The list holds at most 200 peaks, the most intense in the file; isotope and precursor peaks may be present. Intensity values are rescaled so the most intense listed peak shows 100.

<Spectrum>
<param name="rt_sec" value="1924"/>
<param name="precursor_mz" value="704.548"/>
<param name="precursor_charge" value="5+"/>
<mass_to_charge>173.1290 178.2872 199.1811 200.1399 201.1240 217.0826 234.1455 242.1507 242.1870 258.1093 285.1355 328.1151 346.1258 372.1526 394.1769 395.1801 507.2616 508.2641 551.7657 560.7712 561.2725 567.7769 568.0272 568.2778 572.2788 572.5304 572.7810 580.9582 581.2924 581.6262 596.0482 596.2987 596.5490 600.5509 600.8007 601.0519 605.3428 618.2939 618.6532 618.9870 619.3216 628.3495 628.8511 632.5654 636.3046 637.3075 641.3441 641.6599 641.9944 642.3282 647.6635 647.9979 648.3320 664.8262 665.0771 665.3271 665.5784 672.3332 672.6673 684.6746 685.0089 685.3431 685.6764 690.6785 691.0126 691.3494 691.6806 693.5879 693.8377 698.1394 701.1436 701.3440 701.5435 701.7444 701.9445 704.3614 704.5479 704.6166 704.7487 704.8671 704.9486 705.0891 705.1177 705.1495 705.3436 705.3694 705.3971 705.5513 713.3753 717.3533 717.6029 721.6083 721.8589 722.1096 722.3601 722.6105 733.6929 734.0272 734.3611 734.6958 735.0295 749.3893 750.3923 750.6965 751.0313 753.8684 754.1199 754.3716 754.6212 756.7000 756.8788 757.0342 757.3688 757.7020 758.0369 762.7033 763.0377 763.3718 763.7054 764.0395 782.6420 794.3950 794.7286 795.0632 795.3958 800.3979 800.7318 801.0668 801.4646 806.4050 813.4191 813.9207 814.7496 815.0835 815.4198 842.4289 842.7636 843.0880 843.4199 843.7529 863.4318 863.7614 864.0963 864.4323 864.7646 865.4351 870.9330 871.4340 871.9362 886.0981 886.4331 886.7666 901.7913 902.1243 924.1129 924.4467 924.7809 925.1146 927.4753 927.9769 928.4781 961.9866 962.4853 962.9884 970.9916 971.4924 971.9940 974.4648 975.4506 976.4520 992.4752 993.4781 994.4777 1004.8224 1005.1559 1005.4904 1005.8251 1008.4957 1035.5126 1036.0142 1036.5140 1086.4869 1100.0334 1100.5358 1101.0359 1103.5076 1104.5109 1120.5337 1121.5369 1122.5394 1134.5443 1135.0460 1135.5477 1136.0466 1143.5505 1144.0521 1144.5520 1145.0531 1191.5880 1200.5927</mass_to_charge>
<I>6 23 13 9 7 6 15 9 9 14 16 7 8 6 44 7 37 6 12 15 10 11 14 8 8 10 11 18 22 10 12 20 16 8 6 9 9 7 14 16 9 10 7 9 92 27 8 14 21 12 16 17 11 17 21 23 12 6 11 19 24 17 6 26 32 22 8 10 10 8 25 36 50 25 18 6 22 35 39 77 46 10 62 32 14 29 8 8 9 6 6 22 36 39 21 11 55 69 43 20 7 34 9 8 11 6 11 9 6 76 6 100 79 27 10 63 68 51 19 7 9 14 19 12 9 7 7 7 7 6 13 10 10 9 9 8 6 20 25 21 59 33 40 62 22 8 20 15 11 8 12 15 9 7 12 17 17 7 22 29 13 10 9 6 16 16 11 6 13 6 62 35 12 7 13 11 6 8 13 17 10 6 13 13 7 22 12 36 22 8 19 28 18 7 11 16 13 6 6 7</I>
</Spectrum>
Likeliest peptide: HFAATGKPLFSSHMIDLSEESLQENIEIC[Carbamidomethyl]SK
How sure: 0.99
Modified residues: carbamidomethylation on C29
Elemental formula: C153H240N40O51S2
Bond coverage: 18 of 30
Protein match: Fructose-bisphosphate aldolase class 2 (fbaA, P0AB72)
Species: Escherichia coli
Order taken from the database: H1-F2, A3-K7, P8-M14, S30-K31
Assignments: 173.1290 is int LS-CO, 201.1240 is int LS, 217.0826 is int SE, 234.1455 is y2+, 242.1507 is int LQ, 258.1093 is int QE, 285.1355 is b2+, 328.1151 is int SEE-H2O, 346.1258 is int SEE, 372.1526 is int QEN, 394.1769 is y3+, 395.1801 is y3+ iso1, 507.2616 is y4+, 508.2641 is y4+ iso1, 551.7657 is y9-H2O++, 560.7712 is y9++, 561.2725 is y9++ iso1, 580.9582 is b16+++, 581.2924 is b16+++ iso1, 581.6262 is b16+++ iso2, 618.2939 is y5-H2O+, 618.6532 is b17+++, 618.9870 is b17+++ iso1, 619.3216 is b17+++ iso2, 636.3046 is y5+, 637.3075 is y5+ iso1, 647.6635 is b18+++, 647.9979 is b18+++ iso1, 648.3320 is b18+++ iso2, 690.6785 is b19+++, 691.0126 is b19+++ iso1, 691.3494 is b19+++ iso2, 691.6806 is b19+++ iso3, 701.1436 is prec-NH3^5, 701.3440 is prec-NH3^5 iso1, 701.5435 is prec-NH3^5 iso2, 701.7444 is prec-NH3^5 iso3, 704.5479 is prec^5, 704.7487 is prec^5 iso1, 704.9486 is prec^5 iso2, 705.1495 is prec^5 iso3, 713.3753 is b7+, 733.6929 is b20+++, 734.0272 is b20+++ iso1, 734.3611 is b20+++ iso2, 734.6958 is b20+++ iso3, 749.3893 is y6+, 750.3923 is y6+ iso1, 756.8788 is b14++, 762.7033 is b21+++, 763.0377 is b21+++ iso1, 763.3718 is b21+++ iso2, 763.7054 is b21+++ iso3, 800.3979 is b22+++, 800.7318 is b22+++ iso1, 801.0668 is b22+++ iso2, 813.4191 is b15++, 813.9207 is b15++ iso1, 843.0880 is b23+++, 843.4199 is b23+++ iso1, 843.7529 is b23+++ iso2, 863.4318 is y7+, 864.4323 is y7+ iso1, 865.4351 is y7+ iso2, 870.9330 is b16++, 871.4340 is b16++ iso1, 871.9362 is b16++ iso2, 886.0981 is b24+++, 886.4331 is b24+++ iso1, 886.7666 is b24+++ iso2, 924.1129 is b25+++, 924.4467 is b25+++ iso1, 924.7809 is b25+++ iso2, 925.1146 is b25+++ iso3, 927.4753 is b17++, 927.9769 is b17++ iso1, 928.4781 is b17++ iso2, 961.9866 is b18-H2O++, 962.4853 is b18-H2O++ iso1, 962.9884 is b18-H2O++ iso2, 970.9916 is b18++, 971.4924 is b18++ iso1, 971.9940 is b18++ iso2, 974.4648 is y8-H2O+, 975.4506 is y8-NH3+, 976.4520 is y8-NH3+ iso1, 992.4752 is y8+, 993.4781 is y8+ iso1, 994.4777 is y8+ iso2, 1004.8224 is b27+++, 1005.1559 is b27+++ iso1, 1005.4904 is b27+++ iso2, 1005.8251 is b27+++ iso3, 1035.5126 is b19++, 1036.0142 is b19++ iso1, 1036.5140 is b19++ iso2, 1100.0334 is b20++, 1100.5358 is b20++ iso1, 1101.0359 is b20++ iso2, 1103.5076 is y9-NH3+, 1104.5109 is y9-NH3+ iso1, 1120.5337 is y9+, 1121.5369 is y9+ iso1, 1122.5394 is y9+ iso2, 1134.5443 is b21-H2O++, 1135.0460 is b21-H2O++ iso1, 1135.5477 is b21-H2O++ iso2, 1136.0466 is b21-H2O++ iso3, 1143.5505 is b21++, 1144.0521 is b21++ iso1, 1144.5520 is b21++ iso2, 1145.0531 is b21++ iso3, 1191.5880 is b22-NH3++

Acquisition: The sample comes from Escherichia coli. Sample conditions: fraction: peptide SEC fraction 6. Protein digestion was performed with trypsin. Setup: Orbitrap Fusion Lumos, HCD.